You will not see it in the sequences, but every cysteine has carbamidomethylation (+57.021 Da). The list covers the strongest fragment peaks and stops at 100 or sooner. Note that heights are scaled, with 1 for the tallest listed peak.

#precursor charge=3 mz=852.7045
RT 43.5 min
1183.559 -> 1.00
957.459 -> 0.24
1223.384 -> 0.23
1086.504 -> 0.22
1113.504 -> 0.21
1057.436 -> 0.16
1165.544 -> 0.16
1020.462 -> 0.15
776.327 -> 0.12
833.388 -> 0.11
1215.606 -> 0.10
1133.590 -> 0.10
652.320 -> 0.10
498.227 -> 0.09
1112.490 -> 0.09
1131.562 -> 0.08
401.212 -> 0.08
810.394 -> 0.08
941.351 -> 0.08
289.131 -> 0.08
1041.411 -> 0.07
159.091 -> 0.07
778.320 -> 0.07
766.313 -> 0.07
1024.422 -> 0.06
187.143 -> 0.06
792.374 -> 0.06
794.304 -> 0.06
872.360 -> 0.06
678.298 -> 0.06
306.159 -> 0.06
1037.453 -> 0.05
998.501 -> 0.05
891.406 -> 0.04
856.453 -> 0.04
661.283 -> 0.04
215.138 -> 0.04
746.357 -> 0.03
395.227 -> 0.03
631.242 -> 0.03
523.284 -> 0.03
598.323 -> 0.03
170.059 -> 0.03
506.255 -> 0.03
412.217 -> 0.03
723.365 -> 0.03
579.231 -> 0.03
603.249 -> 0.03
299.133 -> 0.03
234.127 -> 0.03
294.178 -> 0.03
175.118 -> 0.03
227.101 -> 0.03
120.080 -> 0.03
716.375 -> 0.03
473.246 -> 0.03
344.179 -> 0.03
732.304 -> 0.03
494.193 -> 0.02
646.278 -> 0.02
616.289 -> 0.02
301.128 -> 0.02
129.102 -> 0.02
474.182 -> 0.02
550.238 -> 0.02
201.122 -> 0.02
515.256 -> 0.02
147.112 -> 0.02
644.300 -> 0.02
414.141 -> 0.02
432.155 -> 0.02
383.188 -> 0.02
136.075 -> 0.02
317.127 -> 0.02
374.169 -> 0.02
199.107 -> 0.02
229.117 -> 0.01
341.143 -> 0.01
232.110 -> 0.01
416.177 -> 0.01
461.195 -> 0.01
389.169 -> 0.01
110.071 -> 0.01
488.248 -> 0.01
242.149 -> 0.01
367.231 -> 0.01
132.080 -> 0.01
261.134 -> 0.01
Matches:
  WFDTNYHYM[+15.9949]VPEFSAEQTFK 99%
Mass error: -7.3 ppm; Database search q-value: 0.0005; Neutral mass: 2555.092 Da
Ions assigned: 147.112 = y1; 294.178 = y2; 395.227 = y3; 523.284 = y4; 652.320 = y5; 723.365 = y6; 810.394 = y7; 957.459 = y8; 1086.504 = y9; 1183.559 = y10; 129.102 = y1-H2O; 506.255 = y4-NH3; 792.374 = y7-H2O; 1165.544 = y10-H2O; 474.182 = b7-NH3^2+; 306.159 = a2; 199.107 = internal-PE-CO; 227.101 = internal-PE; 301.128 = internal-YH; 374.169 = internal-PEF; 416.177 = internal-SAEQ; 661.283 = internal-PEFSAE; 110.071 = Imm-H; 120.080 = Imm-F; 136.075 = Imm-Y; 159.091 = Imm-W

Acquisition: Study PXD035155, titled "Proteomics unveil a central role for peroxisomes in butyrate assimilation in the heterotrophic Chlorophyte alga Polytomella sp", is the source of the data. The sample material stems from Polytomella sp. SAG 198.80. Experimental condition: strain: SAG 198.80; material: cells; medium: HAP medium with acetate (1 gC/L); time: exponential growth phase. Digest: trypsin. Measurements were performed with Q Exactive HF as the instrument.